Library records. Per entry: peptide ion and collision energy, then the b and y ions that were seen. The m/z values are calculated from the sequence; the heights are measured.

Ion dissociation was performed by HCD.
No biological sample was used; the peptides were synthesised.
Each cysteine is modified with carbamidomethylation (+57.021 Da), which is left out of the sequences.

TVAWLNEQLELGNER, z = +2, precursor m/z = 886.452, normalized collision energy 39
(175.119 0.820) <y1>
(201.123 1.000) <b2>
(272.160 0.390) <b3>
(304.162 0.170) <y2>
(475.226 0.310) <y4>
(588.310 0.400) <y5>
(717.353 0.330) <y6>
(830.437 0.340) <y7>
(958.495 0.280) <y8>
(1087.538 0.190) <y9>
(1201.581 0.590) <y10>
(1314.665 0.440) <y11>
(1500.744 0.100) <y12>
(1571.781 0.130) <y13>

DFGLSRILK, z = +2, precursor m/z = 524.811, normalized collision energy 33
(147.113 0.180) <y1>
(260.197 0.060) <y2>
(263.103 0.190) <b2>
(320.124 0.200) <b3>
(338.674 0.030) <b6(2+)>
(365.253 0.020) <y6(2+)>
(373.281 0.020) <y3>
(393.763 0.160) <y7(2+)>
(467.298 0.290) <y8(2+)>
(529.382 0.040) <y4>
(616.414 0.360) <y5>
(676.341 0.100) <b6>
(729.498 0.130) <y6>
(786.520 1.000) <y7>
(789.425 0.140) <b7>
(902.509 0.140) <b8>

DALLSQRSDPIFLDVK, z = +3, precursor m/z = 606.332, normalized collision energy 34
(147.113 0.400) <y1>
(187.071 0.710) <b2>
(246.181 0.760) <y2>
(300.155 0.550) <b3>
(361.208 0.210) <y3>
(413.239 0.040) <b4>
(416.252 0.040) <y7(2+)>
(474.292 0.140) <y4>
(595.332 0.030) <y10(2+)>
(621.361 0.300) <y5>
(659.362 0.120) <y11(2+)>
(702.878 1.000) <y12(2+)>
(734.445 0.050) <y6>
(759.420 0.880) <y13(2+)>
(815.962 0.310) <y14(2+)>
(831.497 0.350) <y7>
(851.480 0.010) <y15(2+)>
(871.463 0.020) <b8>
(986.490 0.150) <b9>
(1033.556 0.020) <y9>

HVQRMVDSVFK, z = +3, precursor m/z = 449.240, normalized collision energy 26
(147.113 0.600) <y1>
(237.135 0.250) <b2>
(261.151 0.140) <b4(2+)>
(294.181 0.370) <y2>
(326.671 0.020) <b5(2+)>
(376.205 0.030) <b6(2+)>
(433.719 0.490) <b7(2+)>
(477.235 1.000) <b8(2+)>
(480.282 0.200) <y4>
(526.769 0.890) <b9(2+)>
(555.292 0.720) <y9(2+)>
(595.309 0.070) <y5>
(600.303 0.360) <b10(2+)>
(604.826 0.850) <y10(2+)>
(694.377 0.040) <y6>
(866.430 0.030) <b7>
(953.462 0.140) <b8>
(1052.531 0.280) <b9>

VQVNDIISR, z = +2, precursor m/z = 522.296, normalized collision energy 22
(175.119 0.020) <y1>
(228.134 0.740) <b2>
(262.151 0.080) <y2>
(327.203 0.130) <b3>
(375.235 0.090) <y3>
(408.732 0.020) <y7(2+)>
(441.246 0.020) <b4>
(472.762 0.190) <y8(2+)>
(488.319 0.060) <y4>
(556.273 0.030) <b5>
(603.346 0.070) <y5>
(669.357 0.020) <b6>
(717.389 0.360) <y6>
(782.441 0.020) <b7>
(816.457 1.000) <y7>
(944.516 0.030) <y8>

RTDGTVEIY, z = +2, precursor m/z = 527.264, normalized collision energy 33
(182.081 0.260) <y1>
(295.165 0.080) <y2>
(373.183 0.050) <b3>
(531.252 0.090) <b5>
(630.321 0.190) <b6>
(759.363 1.000) <b7>
(872.447 0.190) <b8>

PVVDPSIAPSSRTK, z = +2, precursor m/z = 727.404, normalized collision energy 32
(147.113 0.020) <y1>
(197.128 0.430) <b2>
(296.197 0.110) <b3>
(411.224 0.490) <b4>
(522.296 0.180) <y10(2+)>
(579.809 0.050) <y11(2+)>
(595.309 0.020) <b6>
(629.344 0.080) <y12(2+)>
(675.378 0.250) <y6>
(708.393 0.030) <b7>
(746.416 0.240) <y7>
(779.430 0.030) <b8>
(859.500 0.050) <y8>
(946.532 0.080) <y9>
(1043.584 1.000) <y10>
(1158.611 0.200) <y11>
(1257.680 0.140) <y12>